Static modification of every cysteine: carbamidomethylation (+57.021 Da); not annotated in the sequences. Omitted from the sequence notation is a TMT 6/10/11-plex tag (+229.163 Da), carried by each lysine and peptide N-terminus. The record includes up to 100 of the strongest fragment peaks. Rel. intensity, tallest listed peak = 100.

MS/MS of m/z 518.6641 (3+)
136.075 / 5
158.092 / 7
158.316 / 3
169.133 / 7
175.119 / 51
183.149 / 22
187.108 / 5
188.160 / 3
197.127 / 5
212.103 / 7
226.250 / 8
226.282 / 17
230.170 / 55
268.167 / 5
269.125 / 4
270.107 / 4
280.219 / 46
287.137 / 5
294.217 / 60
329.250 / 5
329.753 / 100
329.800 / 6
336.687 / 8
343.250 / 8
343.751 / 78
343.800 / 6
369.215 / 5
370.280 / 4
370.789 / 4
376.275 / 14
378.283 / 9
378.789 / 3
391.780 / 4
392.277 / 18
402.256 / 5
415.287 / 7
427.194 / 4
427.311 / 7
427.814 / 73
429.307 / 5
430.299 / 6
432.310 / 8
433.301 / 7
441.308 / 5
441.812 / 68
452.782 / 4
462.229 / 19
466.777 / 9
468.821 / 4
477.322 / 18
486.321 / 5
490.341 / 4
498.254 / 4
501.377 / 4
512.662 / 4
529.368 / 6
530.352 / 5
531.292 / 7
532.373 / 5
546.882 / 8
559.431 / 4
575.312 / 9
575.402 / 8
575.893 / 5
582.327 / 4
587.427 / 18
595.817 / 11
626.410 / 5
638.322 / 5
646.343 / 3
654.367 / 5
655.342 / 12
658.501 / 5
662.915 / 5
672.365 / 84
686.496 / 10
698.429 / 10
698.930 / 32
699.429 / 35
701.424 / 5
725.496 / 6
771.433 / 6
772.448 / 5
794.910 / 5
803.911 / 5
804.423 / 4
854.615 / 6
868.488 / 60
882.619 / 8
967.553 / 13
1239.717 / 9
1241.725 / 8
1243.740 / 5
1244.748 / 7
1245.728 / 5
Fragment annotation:
y6	672.365
b2²⁺	343.751
b4²⁺	441.812
b1²⁺	294.217
y8	868.488
whole tag	230.170
y1	175.119
y4	462.229
b1	587.427
b3²⁺	392.277
y9	967.553
y6-NH3	655.342
b2	686.496
y5	575.312
b4	882.619
b6²⁺	546.882
y6²⁺	336.687
internal VP-CO	169.133
y1-NH3	158.092
b4-NH3²⁺	433.301
y7	771.433
internal PIG	268.167
internal VP	197.127
a2	658.501
internal PIGT	369.215
y2-NH3	287.137
a1	559.431
internal PIGTE	498.254
b5²⁺	490.341
prec-H2O³⁺	512.662
Proposed sequence: KVPVPIGTER 99%
Mods: only the fixed ones
Formula: C65[13C]8H126N16[15N]2O18
Error: -0.1 ppm
Intensity explained: 49%
Bonds covered: 7 of 9
From protein: Ankyrin repeat domain-containing protein 17 (ANKRD17, O75179)
Organism: Homo sapiens

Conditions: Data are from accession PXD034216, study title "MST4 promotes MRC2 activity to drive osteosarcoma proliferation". The sample was prepared from Homo sapiens. Experimental condition: strain: SaOS-2; material: osteosarcoma cells; tmt mix: MST4 overexpression and empty vector control, three replicates each. Peptides were generated by digestion with trypsin. MS/MS on Orbitrap Fusion, fragmentation by HCD.